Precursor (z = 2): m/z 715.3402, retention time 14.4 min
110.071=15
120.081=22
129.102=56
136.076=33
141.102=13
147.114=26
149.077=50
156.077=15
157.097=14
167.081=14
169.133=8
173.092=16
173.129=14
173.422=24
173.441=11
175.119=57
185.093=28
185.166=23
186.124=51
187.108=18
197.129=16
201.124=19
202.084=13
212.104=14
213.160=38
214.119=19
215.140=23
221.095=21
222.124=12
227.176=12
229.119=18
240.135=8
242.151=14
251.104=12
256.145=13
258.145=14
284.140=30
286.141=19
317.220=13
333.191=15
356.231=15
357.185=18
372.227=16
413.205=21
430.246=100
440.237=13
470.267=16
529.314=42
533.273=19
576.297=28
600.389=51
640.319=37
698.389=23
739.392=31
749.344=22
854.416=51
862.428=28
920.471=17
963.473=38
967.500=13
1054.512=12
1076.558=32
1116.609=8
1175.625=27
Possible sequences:
1. YDPSIDVAEQHR, probability 99%
Modifications: none | Molecular formula: C61H92N18O22 | Monoisotopic mass: 1428.6634 Da | Precursor error: +1.7 ppm | Matched intensity: 19% | Bond coverage: 7 of 11 | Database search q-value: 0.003 | Precursor neutral mass: 1428.666 Da | Order taken from the database: Y1-D2, P3-S4, A8-E9, Q10-H11
Identified fragments: 110.071 [imm(H)], 136.076 [imm(Y)], 175.119 [y1], 251.104 [a2], 440.237 [y3], 576.297 [y10^2+], 640.319 [y5], 739.392 [y6], 854.416 [y7], 967.500 [y8]

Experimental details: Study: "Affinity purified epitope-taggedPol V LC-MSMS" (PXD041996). The sample is from Arabidopsis thaliana. Sample conditions: strain: T87 cell line; material: cultured cells; genotype: stably expressing 3xFLAG-10xHis-NRPE1 and GFP; extract: anti-FLAG affinity purified Pol V complex; medium: JPL3 medium. Peptides were generated by digestion with trypsin. Instrument = Q Exactive; fragmentation = HCD.